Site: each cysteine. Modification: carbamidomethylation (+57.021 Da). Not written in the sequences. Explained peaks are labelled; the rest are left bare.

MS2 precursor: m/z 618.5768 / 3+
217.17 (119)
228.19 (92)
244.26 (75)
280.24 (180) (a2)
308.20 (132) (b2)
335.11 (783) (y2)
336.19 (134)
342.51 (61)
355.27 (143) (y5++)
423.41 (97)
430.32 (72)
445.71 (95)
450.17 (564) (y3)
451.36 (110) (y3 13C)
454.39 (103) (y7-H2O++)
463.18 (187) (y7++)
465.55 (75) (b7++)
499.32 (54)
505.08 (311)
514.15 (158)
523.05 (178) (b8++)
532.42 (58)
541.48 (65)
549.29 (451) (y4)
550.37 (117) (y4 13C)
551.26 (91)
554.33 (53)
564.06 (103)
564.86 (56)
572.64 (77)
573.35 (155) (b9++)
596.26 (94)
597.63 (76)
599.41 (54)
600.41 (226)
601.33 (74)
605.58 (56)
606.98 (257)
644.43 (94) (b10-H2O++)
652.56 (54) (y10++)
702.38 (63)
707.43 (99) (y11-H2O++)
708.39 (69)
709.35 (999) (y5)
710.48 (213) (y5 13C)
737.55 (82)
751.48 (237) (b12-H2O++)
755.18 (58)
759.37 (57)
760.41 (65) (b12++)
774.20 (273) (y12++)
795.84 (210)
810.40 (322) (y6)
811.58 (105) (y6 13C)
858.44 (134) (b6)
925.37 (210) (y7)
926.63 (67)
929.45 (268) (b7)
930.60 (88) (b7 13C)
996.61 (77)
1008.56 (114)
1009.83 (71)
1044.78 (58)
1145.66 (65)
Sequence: CFDKFCAN(deam)TCVDCR, 98%
Chemical formula: C74H112N22O26S4; Explained intensity: 64%; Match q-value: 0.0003; Protein: Four and a half LIM domains protein 1 (Fhl1, P97447); Taxon: Mus musculus; Precursor neutral mass: 1852.709 Da; Order taken from the database: C1-F2, D3-K4, F5-C6, C13-R14

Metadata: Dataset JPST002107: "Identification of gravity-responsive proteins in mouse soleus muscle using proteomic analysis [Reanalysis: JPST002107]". Species: Mus musculus. Digestion enzyme: trypsin. The measurements used LTQ Orbitrap Elite as the mass spectrometer and CID for fragmentation. MS2 resolution: low (0.5 m/z tolerance).